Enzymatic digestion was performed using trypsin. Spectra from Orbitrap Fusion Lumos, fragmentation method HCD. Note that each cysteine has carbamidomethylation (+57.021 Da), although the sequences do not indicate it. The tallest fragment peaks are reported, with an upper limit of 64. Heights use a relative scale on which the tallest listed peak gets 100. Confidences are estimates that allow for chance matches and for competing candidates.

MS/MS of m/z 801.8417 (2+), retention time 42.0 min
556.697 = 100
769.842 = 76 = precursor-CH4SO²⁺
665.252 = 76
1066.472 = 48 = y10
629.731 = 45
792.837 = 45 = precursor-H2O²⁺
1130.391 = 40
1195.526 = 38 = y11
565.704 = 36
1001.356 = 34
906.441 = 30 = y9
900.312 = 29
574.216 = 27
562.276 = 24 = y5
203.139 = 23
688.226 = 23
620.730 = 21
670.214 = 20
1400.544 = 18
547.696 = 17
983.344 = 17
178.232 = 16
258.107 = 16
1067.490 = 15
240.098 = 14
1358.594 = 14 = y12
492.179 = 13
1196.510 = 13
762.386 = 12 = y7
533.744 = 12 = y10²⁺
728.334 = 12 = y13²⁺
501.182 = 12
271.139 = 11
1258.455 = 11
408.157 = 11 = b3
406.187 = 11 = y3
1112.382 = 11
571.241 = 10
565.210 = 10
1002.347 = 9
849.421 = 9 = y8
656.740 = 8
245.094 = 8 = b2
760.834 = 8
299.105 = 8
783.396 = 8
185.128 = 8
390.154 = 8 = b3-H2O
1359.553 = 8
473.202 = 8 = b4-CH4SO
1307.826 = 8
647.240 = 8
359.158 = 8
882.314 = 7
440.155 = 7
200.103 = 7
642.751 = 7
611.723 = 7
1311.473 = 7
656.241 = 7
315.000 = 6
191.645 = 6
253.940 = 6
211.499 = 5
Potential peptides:
#1 M[+15.9949]PYECGSSLGVCAR (prob. 99%)
Modified residues: oxidation on M1 | Molecular formula: C64H103N19O23S3 | Calculated monoisotopic mass: 1601.6636 Da | Bond coverage: 9 of 13 | Stretches of unproven order: S8-L9, G10-V11, C12-R14